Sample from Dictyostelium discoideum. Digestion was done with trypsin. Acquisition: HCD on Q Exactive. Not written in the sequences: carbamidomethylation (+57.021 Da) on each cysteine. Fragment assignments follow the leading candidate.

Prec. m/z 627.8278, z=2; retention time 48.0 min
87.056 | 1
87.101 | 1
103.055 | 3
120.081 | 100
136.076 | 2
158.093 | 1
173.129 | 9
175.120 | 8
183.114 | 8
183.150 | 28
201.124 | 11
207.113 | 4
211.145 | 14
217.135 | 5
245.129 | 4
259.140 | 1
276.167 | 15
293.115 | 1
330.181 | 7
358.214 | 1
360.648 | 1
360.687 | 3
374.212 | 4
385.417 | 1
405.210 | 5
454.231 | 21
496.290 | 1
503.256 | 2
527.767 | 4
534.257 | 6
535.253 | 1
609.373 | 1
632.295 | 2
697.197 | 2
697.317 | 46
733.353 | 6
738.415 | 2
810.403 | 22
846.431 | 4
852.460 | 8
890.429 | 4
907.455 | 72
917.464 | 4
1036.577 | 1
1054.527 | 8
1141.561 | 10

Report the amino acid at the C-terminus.
Arginine (R)

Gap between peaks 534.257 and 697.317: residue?
A residue mass of 163.063, that of tyrosine (Y), matches the observed gap of 163.060.

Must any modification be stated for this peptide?
None.

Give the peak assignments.
120.081 is F immonium | 136.076 is Y immonium | 158.093 is y1-NH3 | 173.129 is a2 | 175.120 is y1 | 183.114 is b2-H2O | 183.150 is PI-CO internal | 201.124 is b2 | 211.145 is PI internal | 217.135 is FP-CO internal | 245.129 is FP internal | 259.140 is y2-NH3 | 276.167 is y2 | 293.115 is YE internal | 330.181 is b3-H2O | 358.214 is FPI internal | 374.212 is PIY internal | 405.210 is y3 | 454.231 is y7 2+ | 527.767 is y8 2+ | 534.257 is y4 | 632.295 is PIYEE internal | 697.317 is y5 | 810.403 is y6 | 890.429 is y7-NH3 | 907.455 is y7 | 1054.527 is y8 | 1141.561 is y9

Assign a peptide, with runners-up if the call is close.
ISFPIYEETR [0.99]

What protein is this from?
Histone H4 (H4a, Q76NW2), residues 52 to 61.

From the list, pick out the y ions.
y1, y2, y3, y4, y5, y6, y7, y8 and y9.

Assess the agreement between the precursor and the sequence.
We calculate m/z 627.8219, so the error is +9.4 ppm.

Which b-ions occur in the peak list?
b2.